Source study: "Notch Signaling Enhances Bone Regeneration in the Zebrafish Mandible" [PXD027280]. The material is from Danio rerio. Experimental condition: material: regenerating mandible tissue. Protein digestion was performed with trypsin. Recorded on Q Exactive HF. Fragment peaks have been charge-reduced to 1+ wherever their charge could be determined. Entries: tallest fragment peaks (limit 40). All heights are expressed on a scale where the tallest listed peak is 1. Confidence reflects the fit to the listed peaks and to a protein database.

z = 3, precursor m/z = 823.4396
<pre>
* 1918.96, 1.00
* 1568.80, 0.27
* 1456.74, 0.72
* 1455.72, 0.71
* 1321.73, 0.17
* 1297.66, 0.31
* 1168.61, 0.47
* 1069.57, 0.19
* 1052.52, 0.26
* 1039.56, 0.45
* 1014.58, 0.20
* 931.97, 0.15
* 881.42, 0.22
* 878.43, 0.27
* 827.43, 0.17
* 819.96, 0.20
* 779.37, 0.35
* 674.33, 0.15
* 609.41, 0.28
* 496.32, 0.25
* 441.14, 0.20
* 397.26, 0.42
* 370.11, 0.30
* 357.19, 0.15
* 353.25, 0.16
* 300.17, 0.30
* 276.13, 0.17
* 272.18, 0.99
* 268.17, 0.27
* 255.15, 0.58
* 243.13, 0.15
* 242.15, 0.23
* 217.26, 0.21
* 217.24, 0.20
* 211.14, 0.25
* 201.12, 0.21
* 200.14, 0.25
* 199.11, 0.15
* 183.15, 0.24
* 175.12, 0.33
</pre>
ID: WLGYLGPLISAEEDDTVIVHLK (high, 90%)
Mods: none
Precursor mass error: -1.2 ppm
Intensity explained: 39%
Backbone bonds with an ion: 10 of 21
From protein: ferroxidase (cp, Q7ZU12)
Residues: 92-113
Observed mass: 2467.297 Da
Residues the ladder does not order: W1-L2, Y4-L8, S10-A11, D14-V17, H20-K22
Interpreted peaks: 272.18 = a2+, 1455.72 = y13+, 1168.61 = y10+, 1039.56 = y9+, 397.26 = y3+, 1297.66 = y11+, 300.17 = b2+, 609.41 = y5+, 268.17 = int. LGP, 1568.80 = y14+, 496.32 = y4+, 357.19 = b3+